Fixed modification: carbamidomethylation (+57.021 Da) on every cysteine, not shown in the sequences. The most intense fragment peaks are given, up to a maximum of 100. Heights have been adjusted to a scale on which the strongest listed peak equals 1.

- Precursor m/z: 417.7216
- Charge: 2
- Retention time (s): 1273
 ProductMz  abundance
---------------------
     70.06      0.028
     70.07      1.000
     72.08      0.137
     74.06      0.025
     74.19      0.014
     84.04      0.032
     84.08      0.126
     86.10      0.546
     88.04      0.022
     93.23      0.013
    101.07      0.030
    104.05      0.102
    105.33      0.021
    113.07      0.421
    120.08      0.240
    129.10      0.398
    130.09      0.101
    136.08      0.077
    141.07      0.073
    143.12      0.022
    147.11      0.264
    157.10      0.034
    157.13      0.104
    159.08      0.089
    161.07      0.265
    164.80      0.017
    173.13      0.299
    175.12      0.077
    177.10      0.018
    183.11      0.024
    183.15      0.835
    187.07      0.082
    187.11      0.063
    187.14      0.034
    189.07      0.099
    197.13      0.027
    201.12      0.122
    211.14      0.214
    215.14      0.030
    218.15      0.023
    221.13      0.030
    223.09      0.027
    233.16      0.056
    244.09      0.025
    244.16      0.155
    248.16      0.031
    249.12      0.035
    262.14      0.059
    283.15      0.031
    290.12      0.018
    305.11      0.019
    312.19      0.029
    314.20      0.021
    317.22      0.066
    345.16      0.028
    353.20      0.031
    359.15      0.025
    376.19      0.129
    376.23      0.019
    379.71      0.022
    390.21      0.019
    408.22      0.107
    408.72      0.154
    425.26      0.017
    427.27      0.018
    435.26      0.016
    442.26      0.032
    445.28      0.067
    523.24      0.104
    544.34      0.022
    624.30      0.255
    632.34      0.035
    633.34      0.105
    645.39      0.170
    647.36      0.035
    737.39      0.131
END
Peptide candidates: {"PLTFNDK": 0.99}
Mods: none; Calculated mass: 833.4283 Da; Explained intensity: 58%; Observed mass: 833.429 Da; Cleavage: one end was not made by the enzyme
Annotation:
mz,ion
70.07,immonium P
74.06,immonium T
84.08,immonium K-NH3
86.10,immonium L/I
88.04,immonium D
120.08,immonium F
129.10,y1-H2O+
130.09,y1-NH3+
147.11,y1+
183.15,a2+
187.14,int. LT-CO
197.13,int. LT-H2O
211.14,b2+
215.14,int. LT
221.13,int. TF-CO
249.12,int. TF
262.14,y2+
312.19,b3+
359.15,y3-NH3+
376.19,y3+
408.72,parent-H2O++
523.24,y4+
624.30,y5+
737.39,y6+

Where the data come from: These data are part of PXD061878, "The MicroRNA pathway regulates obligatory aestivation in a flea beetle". The origin of the sample is Psylliodes chrysocephalus. Sample details: material: whole body, adult females (pool of 4). The digestion used trypsin. MS instrument: Q Exactive | fragmentation: HCD.